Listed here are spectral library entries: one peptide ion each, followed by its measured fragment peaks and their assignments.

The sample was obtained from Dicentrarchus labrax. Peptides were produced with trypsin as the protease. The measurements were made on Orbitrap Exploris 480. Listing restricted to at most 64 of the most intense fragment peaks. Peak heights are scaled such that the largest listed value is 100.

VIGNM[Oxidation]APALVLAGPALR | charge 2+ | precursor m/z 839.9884
120.081 <15%>
129.102 <14%>
130.065 <2%>
130.086 <3%>
136.076 <16%>
147.113 <5%>
159.092 <5%>
169.098 <2%> AP internal
175.119 <10%> y1
185.165 <15%> a2
199.071 <3%>
201.124 <4%>
213.087 <2%>
213.160 <6%> b2
229.119 <4%>
262.086 <3%> NM[Oxidation] internal
285.156 <2%> IGN internal
291.135 <5%>
314.098 <4%>
319.102 <9%>
332.109 <7%>
333.120 <2%>
373.115 <3%>
381.249 <2%> PALV internal
384.229 <3%> b4
390.144 <5%> GNM[Oxidation]A internal
406.185 <3%>
432.187 <3%>
456.295 <3%> y4
472.180 <3%>
486.198 <3%>
489.215 <4%>
503.219 <3%>
513.317 <11%> y5
514.235 <3%> b5-NH3
531.258 <4%> b5
538.298 <3%> b6-CH4SO
539.349 <3%> y11++
557.275 <4%>
574.308 <3%> a6
584.357 <11%> y6
585.257 <4%>
602.298 <5%> b6
650.249 <3%>
697.436 <17%> y7
796.504 <14%> y8
807.994 <3%> prec-CH4SO++
852.303 <3%>
899.894 <3%>
909.598 <6%> y9
939.347 <5%>
966.498 <2%>
980.638 <5%> y10
1077.680 <100%> y11
1086.416 <7%>
1107.560 <7%>
1108.567 <7%>
1148.720 <23%> y12
1231.762 <3%> y13-CH4SO
1233.479 <5%>
1295.759 <3%> y13
1348.587 <3%>
1402.819 <5%> y15-CH4SO
1466.813 <6%> y15
Conf.: firm

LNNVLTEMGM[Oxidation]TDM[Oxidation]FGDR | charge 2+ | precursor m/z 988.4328
120.081 <48%> immonium F
126.055 <30%>
129.102 <24%>
136.076 <28%>
138.055 <100%>
147.113 <16%>
159.092 <12%>
168.066 <45%>
173.129 <31%>
175.119 <35%> y1
186.075 <19%>
186.124 <24%>
201.123 <16%>
204.087 <54%>
214.119 <17%>
228.135 <71%> b2
229.093 <23%>
231.097 <11%>
274.091 <22%>
283.143 <13%>
311.136 <12%>
318.182 <15%>
325.151 <12%> b3-NH3
328.162 <32%> NNV internal
342.177 <98%> b3
343.174 <12%>
347.167 <13%> y3
366.139 <15%>
379.199 <19%>
396.224 <20%>
413.254 <38%>
424.217 <12%> b4-NH3
441.246 <65%> b4
494.235 <11%> y4
539.238 <12%>
641.265 <24%> y5
725.337 <14%>
756.291 <13%> y6
857.346 <16%> y7
933.401 <21%>
969.475 <13%>
970.471 <26%>
997.405 <43%> y9-CH4SO
1021.544 <20%>
1061.401 <46%> y9
1064.451 <15%>
1128.447 <33%> y10-CH4SO
1129.436 <18%>
1134.634 <20%>
1192.445 <36%> y10
1193.467 <25%>
1194.489 <13%>
1247.711 <13%>
1257.487 <29%> y11-CH4SO
1294.548 <24%>
1318.698 <12%>
1321.482 <24%> y11
1322.521 <15%>
1358.536 <73%> y12-CH4SO
1407.620 <25%>
1422.534 <55%> y12
1471.620 <68%> y13-CH4SO
1473.602 <16%>
1535.613 <47%> y13
Conf.: firm

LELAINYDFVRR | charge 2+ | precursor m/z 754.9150
120.081 <12%> immonium F
129.102 <19%>
130.087 <6%>
136.076 <18%> immonium Y
142.123 <4%>
143.117 <4%>
147.113 <13%>
169.134 <4%>
173.129 <6%>
175.119 <17%> y1
183.149 <5%>
187.144 <100%>
197.128 <5%>
201.124 <3%>
215.139 <22%> a2
243.134 <15%> b2
260.196 <4%>
280.166 <5%>
294.109 <4%>
298.176 <6%>
356.219 <8%> b3
381.212 <4%>
407.191 <7%>
407.265 <6%>
427.257 <7%> b4
458.299 <4%>
520.278 <5%>
544.277 <5%>
577.365 <10%> y4
603.317 <5%>
621.793 <6%>
622.285 <4%>
633.852 <11%> y10++
638.806 <6%>
639.308 <6%>
664.411 <4%>
671.326 <4%>
675.360 <4%> y5-NH3
698.385 <3%> y11++
732.351 <5%>
746.406 <5%> prec-NH3++
746.898 <4%>
774.367 <10%>
793.451 <4%>
854.401 <3%>
856.456 <4%>
887.453 <8%>
922.486 <4%>
952.467 <8%> y7-NH3
967.485 <4%>
969.495 <5%> y7
971.494 <4%>
1035.490 <5%>
1037.515 <7%>
1065.550 <5%> y8-NH3
1097.590 <10%>
1136.596 <4%> y9-NH3
1148.571 <5%>
1166.560 <7%>
1249.670 <4%> y10-NH3
1277.595 <5%>
1293.636 <15%>
1294.630 <17%>
1334.720 <4%> b11
Conf.: firm

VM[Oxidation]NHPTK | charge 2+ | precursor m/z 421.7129
129.102 <34%> y1-H2O
130.087 <21%> y1-NH3
131.118 <7%>
133.062 <5%>
147.113 <58%> y1
155.119 <12%>
166.087 <74%>
171.114 <5%> PT-CO internal
183.113 <19%> b2-CH4SO
199.108 <8%> PT internal
211.890 <4%>
224.115 <9%> NH-CO internal
230.085 <7%>
235.085 <7%>
235.121 <11%> HP internal
247.113 <18%> b2
248.160 <20%> y2
252.109 <23%> NH internal
258.101 <4%>
258.145 <5%>
262.087 <5%> M[Oxidation]N internal
274.124 <9%>
275.127 <11%>
276.066 <5%>
297.157 <6%> b3-CH4SO
300.677 <7%>
307.144 <36%>
309.143 <5%>
327.204 <10%> y3-H2O
331.668 <6%>
335.147 <7%>
340.181 <16%> y6-CH4SO++
345.214 <100%> y3
361.154 <10%> b3
372.180 <37%> y6++
380.711 <6%>
381.135 <6%>
381.204 <6%>
389.714 <61%> prec-CH4SO++
399.146 <10%> M[Oxidation]NH internal
404.198 <9%>
412.705 <6%> prec-H2O++
413.211 <15%>
434.219 <7%> b4-CH4SO
464.263 <9%> y4-H2O
470.219 <26%> a4
481.194 <5%>
482.273 <14%> y4
497.151 <4%>
498.215 <17%> b4
531.039 <4%>
561.284 <5%>
578.309 <6%> y5-H2O
579.292 <11%> y5-NH3
596.318 <50%> y5
600.349 <6%>
679.355 <48%> y6-CH4SO
725.344 <11%> y6-H2O
726.333 <9%> y6-NH3
743.352 <62%> y6
754.343 <5%>
Conf.: firm